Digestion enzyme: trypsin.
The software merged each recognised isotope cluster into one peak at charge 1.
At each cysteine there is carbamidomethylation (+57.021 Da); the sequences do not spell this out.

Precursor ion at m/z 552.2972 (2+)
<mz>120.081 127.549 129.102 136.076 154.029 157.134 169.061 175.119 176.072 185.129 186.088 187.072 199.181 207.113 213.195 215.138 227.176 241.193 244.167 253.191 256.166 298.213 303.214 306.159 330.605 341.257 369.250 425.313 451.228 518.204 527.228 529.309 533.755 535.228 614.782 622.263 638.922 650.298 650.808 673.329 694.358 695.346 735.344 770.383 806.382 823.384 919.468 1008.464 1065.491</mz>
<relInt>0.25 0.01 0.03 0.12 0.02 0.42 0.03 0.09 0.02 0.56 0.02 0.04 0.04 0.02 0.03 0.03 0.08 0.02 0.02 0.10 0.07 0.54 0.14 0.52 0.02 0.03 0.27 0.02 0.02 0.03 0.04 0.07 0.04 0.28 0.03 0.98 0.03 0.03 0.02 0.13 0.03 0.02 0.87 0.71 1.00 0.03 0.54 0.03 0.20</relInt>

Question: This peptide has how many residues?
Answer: Residues: 11.

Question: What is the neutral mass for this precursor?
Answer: Mass (neutral) 1102.580 Da, computed as (m/z − 1.00728) × 2.

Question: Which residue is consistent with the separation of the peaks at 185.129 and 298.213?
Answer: gap=113.084; residue=leucine or isoleucine (L/I); residue mass=113.084

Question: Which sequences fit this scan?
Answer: ALLALSGGDMR - 99%

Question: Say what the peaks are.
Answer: 175.119 [y1]; 306.159 [y2]; 535.228 [y5]; 622.263 [y6]; 735.344 [y7]; 806.382 [y8]; 919.468 [y9]; 185.129 [b2]; 298.213 [b3]; 369.250 [b4]; 518.204 [y5-NH3]; 451.228 [y9-H2O++]; 157.134 [a2]; 341.257 [a4]; 199.181 [internal LL-CO]; 227.176 [internal LL]